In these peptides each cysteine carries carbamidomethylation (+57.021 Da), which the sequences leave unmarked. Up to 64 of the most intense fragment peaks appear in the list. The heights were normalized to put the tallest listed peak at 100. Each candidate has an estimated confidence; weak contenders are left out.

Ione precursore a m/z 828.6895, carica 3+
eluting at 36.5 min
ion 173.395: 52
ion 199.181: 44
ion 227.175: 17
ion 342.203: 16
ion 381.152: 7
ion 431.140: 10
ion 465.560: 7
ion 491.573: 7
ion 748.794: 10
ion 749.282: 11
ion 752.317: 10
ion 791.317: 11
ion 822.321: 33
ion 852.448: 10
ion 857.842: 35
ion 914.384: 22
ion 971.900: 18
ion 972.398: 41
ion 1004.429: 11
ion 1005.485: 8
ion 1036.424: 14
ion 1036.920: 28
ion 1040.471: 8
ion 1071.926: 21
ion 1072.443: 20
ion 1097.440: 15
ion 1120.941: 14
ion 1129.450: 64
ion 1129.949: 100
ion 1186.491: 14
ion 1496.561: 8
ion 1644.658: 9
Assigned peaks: {"752.317": "y6", "1496.561": "y12", "748.794": "y12++", "822.321": "y13++", "857.842": "y14++", "914.384": "y15++", "971.900": "y16++", "1036.424": "y17++", "1071.926": "y18++", "1129.450": "y19++", "227.175": "b2", "342.203": "b3", "1120.941": "y19-NH3++", "199.181": "a2", "431.140": "internal-DAED", "972.398": "y16++ isotope", "1036.920": "y17++ isotope", "1129.949": "y19++ isotope"}
Proposed sequence: LLDAEDLAFSEM[Oxidation]EHDFEEGDR
Posterior probability: 90%
Chemical formula: C105H154N26O42S; Mass error: +1.3 ppm; Protein: Uncharacterized protein (FEAC_18820, A0A0D8FSZ4); Protein positions: 17-37; Precursor neutral mass: 2483.047 Da; Order not fixed by the main ion series: S10-D15, F16-R21

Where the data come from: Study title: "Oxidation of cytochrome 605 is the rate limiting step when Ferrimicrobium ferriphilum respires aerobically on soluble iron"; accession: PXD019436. Source organism: Ferrimicrobium acidiphilum DSM 19497. The study asks which respiratory proteins let the acidophilic actinobacterium Ferrimicrobium acidiphilum oxidise extracellular ferrous iron, combining in situ absorbance kinetics on intact cells with genomic and proteomic analysis. For the proteome, a single cell pellet was digested and fractionated offline into 12 fractions, each analysed by LC-MS/MS. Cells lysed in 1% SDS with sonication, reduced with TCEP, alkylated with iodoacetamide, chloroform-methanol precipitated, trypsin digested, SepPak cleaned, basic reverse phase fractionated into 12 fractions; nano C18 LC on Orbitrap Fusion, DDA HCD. Sample conditions: run type: fraction series; strain: DSM 19497; material: cells; fraction: basic reverse phase fraction 05. Proteins were proteolysed with trypsin. MS2 spectra: HCD, acquired on Orbitrap Fusion.